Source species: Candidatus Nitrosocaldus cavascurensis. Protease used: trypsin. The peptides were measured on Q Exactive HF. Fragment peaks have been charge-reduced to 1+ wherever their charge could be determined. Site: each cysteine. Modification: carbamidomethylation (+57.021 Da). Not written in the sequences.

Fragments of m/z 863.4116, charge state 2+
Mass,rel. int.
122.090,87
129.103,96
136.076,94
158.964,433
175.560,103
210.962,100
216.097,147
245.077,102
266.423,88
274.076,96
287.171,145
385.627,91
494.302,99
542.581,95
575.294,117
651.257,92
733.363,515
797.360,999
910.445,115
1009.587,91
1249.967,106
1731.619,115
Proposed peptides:
1) ASGVDEGLSIPGWYM[Oxidation]K: possible, 55%
Observed mass: 1724.809 Da
Annotation: 797.36 is y6; 733.36 is y6-CH4SO; 216.10 is b3; 575.29 is y10-H2O++; 910.45 is y7; 129.10 is y1-H2O; 136.08 is imm Y; 651.26 is internal-PGWYM[Oxidation]